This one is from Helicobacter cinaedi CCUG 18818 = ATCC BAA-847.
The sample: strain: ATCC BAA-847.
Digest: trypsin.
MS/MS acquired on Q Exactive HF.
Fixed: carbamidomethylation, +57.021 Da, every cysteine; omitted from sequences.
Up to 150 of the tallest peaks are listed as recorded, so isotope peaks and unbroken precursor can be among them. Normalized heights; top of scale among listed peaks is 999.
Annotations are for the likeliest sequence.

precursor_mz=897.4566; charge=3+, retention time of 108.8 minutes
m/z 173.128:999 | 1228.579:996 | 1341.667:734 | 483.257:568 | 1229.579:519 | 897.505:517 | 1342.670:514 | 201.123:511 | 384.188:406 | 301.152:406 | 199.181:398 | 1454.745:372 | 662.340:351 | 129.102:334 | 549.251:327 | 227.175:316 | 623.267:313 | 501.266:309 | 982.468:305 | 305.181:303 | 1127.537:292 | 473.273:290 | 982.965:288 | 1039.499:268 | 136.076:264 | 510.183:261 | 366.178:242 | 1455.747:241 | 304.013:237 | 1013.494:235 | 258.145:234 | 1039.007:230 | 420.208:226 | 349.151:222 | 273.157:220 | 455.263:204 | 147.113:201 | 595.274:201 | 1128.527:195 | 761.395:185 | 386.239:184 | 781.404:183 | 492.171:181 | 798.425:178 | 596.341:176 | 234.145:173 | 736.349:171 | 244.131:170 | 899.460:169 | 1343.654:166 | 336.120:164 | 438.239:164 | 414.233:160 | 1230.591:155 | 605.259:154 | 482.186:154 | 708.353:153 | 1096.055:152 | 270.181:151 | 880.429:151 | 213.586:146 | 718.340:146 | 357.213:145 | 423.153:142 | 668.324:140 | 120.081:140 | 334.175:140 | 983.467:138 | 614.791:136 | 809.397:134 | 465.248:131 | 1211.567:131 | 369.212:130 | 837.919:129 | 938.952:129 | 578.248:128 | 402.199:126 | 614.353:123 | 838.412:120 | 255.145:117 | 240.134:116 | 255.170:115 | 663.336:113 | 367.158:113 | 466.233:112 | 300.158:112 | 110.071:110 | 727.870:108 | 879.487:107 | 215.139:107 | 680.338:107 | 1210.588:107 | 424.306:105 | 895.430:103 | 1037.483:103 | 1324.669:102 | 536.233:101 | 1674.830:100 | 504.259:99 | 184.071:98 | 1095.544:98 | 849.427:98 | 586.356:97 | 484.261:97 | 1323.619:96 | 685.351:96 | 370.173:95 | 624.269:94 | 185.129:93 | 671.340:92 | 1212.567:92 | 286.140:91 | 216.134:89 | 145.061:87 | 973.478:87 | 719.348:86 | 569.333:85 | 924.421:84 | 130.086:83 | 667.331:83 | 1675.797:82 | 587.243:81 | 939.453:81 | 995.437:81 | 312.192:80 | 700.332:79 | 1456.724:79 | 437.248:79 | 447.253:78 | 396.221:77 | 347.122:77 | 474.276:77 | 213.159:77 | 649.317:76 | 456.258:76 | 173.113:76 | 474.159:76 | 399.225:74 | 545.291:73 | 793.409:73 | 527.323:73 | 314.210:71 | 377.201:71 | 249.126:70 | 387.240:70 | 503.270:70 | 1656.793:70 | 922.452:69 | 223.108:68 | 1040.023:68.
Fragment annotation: 173.128 = a(2), 1228.579 = y(11), 1341.667 = y(12), 483.257 = b(6)-H2O, 1229.579 = y(11) iso1, 1342.670 = y(12) iso1, 201.123 = b(2), 384.188 = b(5)-H2O, 301.152 = internal GSGV, 199.181 = internal II-CO, 1454.745 = y(13), 662.340 = y(6), 129.102 = y(1)-H2O, 549.251 = y(5), 227.175 = internal II, 501.266 = b(6), 982.468 = y(18)²⁺, 305.181 = y(3), 1127.537 = y(10), 473.273 = a(6), 982.965 = y(18)²⁺ iso1, 136.076 = imm Y, 1455.747 = y(13) iso1, 1013.494 = y(9), 258.145 = b(3), 1039.007 = y(19)²⁺, 420.208 = y(4), 147.113 = y(1), 761.395 = y(7), 596.341 = b(7)-H2O, 234.145 = y(2), 244.131 = internal SGV, 336.120 = internal DGY, 1230.591 = y(11) iso2, 1096.055 = y(20)²⁺ iso1, 270.181 = internal GVI, 357.213 = internal SGVI, 423.153 = internal SDGY, 334.175 = internal GYI, 983.467 = y(18)²⁺ iso2, 614.791 = y(11)²⁺, 809.397 = y(14)²⁺, 465.248 = internal N[Deamidated]HVI, 1211.567 = y(11)-NH3, 837.919 = y(15)²⁺, 938.952 = y(17)²⁺, 402.199 = b(5), 614.353 = b(7), 240.134 = b(3)-H2O, 110.071 = imm H, 727.870 = y(13)²⁺, 215.139 = internal IT, 1210.588 = y(11)-H2O, 895.430 = y(16)²⁺, 1674.830 = y(15), 1095.544 = y(20)²⁺, 586.356 = a(7), 484.261 = b(6)-H2O iso1, 671.340 = y(12)²⁺, 1212.567 = y(11)-NH3 iso1, 216.134 = y(2)-H2O, 145.061 = internal GS, 130.086 = y(1)-NH3, 939.453 = y(17)²⁺ iso1, 474.276 = a(6) iso1, 213.159 = internal VI, 314.210 = internal IIS
Best hit: SLGSGVIISSDGYIITNN[Deamidated]HVIEDASK
Confidence in the match: 0.80
Close rivals: SLGSGVIISSDGYIITN[Deamidated]NHVIEDASK [0.05]